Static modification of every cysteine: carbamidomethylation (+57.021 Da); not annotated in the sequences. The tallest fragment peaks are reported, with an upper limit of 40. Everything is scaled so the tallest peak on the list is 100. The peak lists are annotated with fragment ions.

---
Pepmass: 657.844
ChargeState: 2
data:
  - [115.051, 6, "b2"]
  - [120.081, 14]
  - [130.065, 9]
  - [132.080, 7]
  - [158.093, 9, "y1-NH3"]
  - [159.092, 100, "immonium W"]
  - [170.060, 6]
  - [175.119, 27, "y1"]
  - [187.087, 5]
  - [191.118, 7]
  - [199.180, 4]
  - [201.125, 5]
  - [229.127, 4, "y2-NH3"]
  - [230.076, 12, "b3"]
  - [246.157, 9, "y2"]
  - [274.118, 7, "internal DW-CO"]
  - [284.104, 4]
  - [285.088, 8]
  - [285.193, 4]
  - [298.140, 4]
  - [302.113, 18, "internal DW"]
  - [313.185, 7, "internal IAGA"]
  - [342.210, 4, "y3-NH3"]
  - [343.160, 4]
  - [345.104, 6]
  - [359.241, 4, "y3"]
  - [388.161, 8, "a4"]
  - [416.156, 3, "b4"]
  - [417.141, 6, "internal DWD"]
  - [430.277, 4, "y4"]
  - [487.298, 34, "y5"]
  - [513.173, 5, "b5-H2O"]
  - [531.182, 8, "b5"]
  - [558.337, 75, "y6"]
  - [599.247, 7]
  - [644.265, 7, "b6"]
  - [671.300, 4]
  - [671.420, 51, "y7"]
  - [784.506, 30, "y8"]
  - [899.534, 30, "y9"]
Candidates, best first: {"GGDWDLIAGALAR": "almost certain"}
Elemental formula: C58H91N17O18; Calculated mass: 1313.6728 Da; Intensity explained: 83%; Backbone bonds with an ion: 11 of 12; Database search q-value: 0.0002; Residues whose order the peaks leave open: none

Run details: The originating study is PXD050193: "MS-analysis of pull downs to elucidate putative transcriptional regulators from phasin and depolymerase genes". The material is from Cupriavidus necator H16. Sample details: strain: Re2058/pCB113 (derived from H16); material: promoter pull-down eluate from crude protein extract; medium: mineral salts medium with canola oil and urea; treatment: promoter DNA pull-down. The proteins were cleaved with trypsin. Note that the instrument was Q Exactive HF. Note that fragments of known charge are reported as if singly charged.